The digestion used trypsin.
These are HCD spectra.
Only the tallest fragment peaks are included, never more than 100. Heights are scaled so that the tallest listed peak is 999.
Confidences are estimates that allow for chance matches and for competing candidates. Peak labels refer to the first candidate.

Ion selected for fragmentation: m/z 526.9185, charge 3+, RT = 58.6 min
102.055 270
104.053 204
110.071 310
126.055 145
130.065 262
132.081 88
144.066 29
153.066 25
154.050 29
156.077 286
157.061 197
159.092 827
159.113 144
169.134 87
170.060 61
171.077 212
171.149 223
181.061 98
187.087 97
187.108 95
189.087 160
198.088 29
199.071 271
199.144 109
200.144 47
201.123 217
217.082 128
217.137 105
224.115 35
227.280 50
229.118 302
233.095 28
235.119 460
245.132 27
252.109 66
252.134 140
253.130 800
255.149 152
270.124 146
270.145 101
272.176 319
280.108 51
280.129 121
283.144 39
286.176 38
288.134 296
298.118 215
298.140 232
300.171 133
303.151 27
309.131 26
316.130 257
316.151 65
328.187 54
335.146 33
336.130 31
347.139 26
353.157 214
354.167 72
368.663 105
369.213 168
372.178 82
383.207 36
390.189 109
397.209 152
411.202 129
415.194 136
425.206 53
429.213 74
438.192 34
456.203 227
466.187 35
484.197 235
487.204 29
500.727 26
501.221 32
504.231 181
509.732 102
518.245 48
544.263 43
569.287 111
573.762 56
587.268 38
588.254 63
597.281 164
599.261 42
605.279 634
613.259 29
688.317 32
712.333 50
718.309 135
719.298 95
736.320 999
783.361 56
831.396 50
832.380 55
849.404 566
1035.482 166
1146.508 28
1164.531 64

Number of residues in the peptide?
13 residues in total.

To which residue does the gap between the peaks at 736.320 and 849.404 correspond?
The step is 113.084; leucine or isoleucine (L/I) has residue mass 113.084 and matches it.

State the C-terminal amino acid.
It is histidine (H).

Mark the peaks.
{"y1+": 156.077, "y2+": 253.130, "y3+": 390.189, "y4+": 504.231, "y5+": 605.279, "y6+": 736.320, "y6++": 368.663, "y7+": 849.404, "y7++": 425.206, "y8+": 1035.482, "y8++": 518.245, "y9+": 1164.531, "b2+": 217.082, "b3+": 316.151, "b5+": 544.263, "b12++": 712.333, "y2-H2O+": 235.119, "y3-H2O+": 372.178, "y4-NH3+": 487.204, "y5-H2O+": 587.268, "y5-NH3+": 588.254, "y6-H2O+": 718.309, "y6-NH3+": 719.298, "y7-H2O+": 831.396, "y7-NH3+": 832.380, "y8-NH3++": 509.732, "y9-H2O+": 1146.508, "y9-H2O++": 573.762, "b2-H2O+": 199.071, "b3-H2O+": 298.140, "b4-H2O+": 397.209, "a1+": 102.055, "a2+": 189.087, "internal-SV-CO": 159.113, "internal-VV-CO": 171.149, "internal-SV": 187.108, "internal-VV": 199.144, "internal-VE-CO": 201.123, "internal-LM-CO": 217.137, "internal-NH-CO": 224.115, "internal-VE": 229.118, "internal-MT": 233.095, "internal-LM": 245.132, "internal-NH": 252.109, "internal-WL-CO": 272.176, "internal-SVV": 286.176, "internal-EW-CO": 288.134, "internal-EW-H2O": 298.118, "internal-WL": 300.171, "internal-EW": 316.130, "internal-VVE": 328.187, "internal-TNH-H2O": 335.146, "internal-MTN": 347.139, "internal-TNH": 353.157, "internal-EWL-H2O": 411.202, "internal-VEW": 415.194, "internal-EWL": 429.213, "internal-MTNH": 484.197, "immonium M": 104.053, "immonium H": 110.071, "immonium W": 159.092}

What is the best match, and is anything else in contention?
ESVVEWLMTNHPH
Match probability: 99%

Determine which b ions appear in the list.
b2, b3, b5 and b12.